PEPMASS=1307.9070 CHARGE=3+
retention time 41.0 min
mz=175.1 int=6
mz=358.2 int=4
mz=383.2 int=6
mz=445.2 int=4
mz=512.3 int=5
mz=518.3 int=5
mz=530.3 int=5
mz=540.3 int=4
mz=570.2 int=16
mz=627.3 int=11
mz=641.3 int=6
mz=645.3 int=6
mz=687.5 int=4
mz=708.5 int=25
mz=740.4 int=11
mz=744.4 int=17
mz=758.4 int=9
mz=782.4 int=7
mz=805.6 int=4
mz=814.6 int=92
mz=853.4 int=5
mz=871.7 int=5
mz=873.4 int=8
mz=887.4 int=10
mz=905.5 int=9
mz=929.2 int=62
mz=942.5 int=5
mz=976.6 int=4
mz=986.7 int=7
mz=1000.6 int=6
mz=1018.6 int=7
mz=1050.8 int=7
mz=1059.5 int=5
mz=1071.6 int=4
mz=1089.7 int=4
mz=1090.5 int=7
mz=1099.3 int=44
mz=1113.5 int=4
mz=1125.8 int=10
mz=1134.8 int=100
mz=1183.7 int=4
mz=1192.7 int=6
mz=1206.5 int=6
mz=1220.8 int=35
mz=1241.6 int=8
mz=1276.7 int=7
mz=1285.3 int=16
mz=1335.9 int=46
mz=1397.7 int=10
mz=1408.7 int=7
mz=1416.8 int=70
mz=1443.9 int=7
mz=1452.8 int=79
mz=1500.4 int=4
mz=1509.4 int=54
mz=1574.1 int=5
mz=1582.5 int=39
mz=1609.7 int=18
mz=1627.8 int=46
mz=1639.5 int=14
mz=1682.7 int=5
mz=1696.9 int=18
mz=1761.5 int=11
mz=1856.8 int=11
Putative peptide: EASLEDLFLAYTEGDAPGADGGDPDERAGEEPEEVDR
ID confidence: firm
Lower-ranked matches: none found
PTMs: none
Formula: C164H245N43O69
Calculated monoisotopic mass: 3920.6984 Da
Precursor error: +0.2 ppm
Explained intensity: 88%
Marked peaks:
y1+ 175.1
y4+ 518.3
y6+ 744.4
y7+ 873.4
y9+ 1059.5
y12++ 708.5
y14+ 1627.8
y14++ 814.6
y17+ 1856.8
y17++ 929.2
y18++ 986.7
y20++ 1050.8
y21++ 1099.3
y22++ 1134.8
y24++ 1220.8
y25++ 1285.3
y26++ 1335.9
y27++ 1416.8
y28++ 1452.8
y29++ 1509.4
y30++ 1582.5
y31++ 1639.5
y32++ 1696.9
y33++ 1761.5
b5+ 530.3
b6+ 645.3
b7+ 758.4
b8+ 905.5
b9+ 1018.6
b10+ 1089.7
y10-NH3+ 1113.5
y12-H2O+ 1397.7
y14-H2O+ 1609.7
b4-H2O+ 383.2
b5-H2O+ 512.3
b6-H2O+ 627.3
b7-H2O+ 740.4
b8-H2O+ 887.4
b9-H2O+ 1000.6
b10-H2O+ 1071.6
y22-H2O++ or y32-H2O+++ 1125.8

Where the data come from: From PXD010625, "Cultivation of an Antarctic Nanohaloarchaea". Experimental condition: run type: fraction series; organism: Candidatus Nanohaloarchaeum antarcticus with Halorubrum lacusprofundi (enrichment co-culture); material: cells (whole cell protein extract); extract: SDS-PAGE gel slice, in-gel trypsin digest; fraction: gel slice below 52 kDa. Enzymatic digestion was performed using trypsin. Measurements were performed with Orbitrap Fusion Lumos as the instrument. Low-resolution MS/MS; allow 0.5 m/z on fragment masses.